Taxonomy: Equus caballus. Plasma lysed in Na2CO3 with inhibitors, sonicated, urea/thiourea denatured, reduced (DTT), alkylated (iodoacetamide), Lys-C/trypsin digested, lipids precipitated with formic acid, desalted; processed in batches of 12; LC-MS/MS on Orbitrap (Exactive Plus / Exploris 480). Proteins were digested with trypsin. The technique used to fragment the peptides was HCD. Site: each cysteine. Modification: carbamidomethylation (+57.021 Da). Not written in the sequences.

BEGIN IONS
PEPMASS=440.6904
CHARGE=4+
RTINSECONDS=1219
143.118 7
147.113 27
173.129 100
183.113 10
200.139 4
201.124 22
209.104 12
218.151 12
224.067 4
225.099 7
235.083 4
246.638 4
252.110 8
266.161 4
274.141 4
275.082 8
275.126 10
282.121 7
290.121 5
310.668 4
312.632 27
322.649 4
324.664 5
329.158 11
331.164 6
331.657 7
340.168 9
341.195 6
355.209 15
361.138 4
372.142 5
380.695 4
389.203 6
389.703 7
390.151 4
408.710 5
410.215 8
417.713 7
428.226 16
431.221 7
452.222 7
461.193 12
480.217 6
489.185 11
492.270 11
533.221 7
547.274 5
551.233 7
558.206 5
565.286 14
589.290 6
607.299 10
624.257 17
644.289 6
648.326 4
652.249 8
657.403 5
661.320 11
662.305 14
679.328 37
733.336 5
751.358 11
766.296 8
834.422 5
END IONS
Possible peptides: {"GDRCYNCGGLDHHAK": 0.99}
Modified residues: only the fixed ones
Chemical formula: C70H106N26O24S2
Intensity explained: 33%
Backbone bonds with an ion: 11 of 14
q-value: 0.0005
Precursor neutral mass: 1758.732 Da
Order not fixed by the main ion series: G1-R3, G9-L10
Peak annotations:
147.113 → y1
200.139 → y2-H2O
201.124 → y2-NH3
218.151 → y2
246.638 → y4 2+
275.082 → internal CGG
329.158 → b3
355.209 → y3
380.695 → y7-NH3 2+
389.203 → y7 2+
390.151 → internal DHH
408.710 → y8-H2O 2+
417.713 → y8 2+
461.193 → a4
489.185 → b4
492.270 → y4
589.290 → y5-H2O
607.299 → y5
624.257 → a5
652.249 → b5
766.296 → b6
834.422 → y8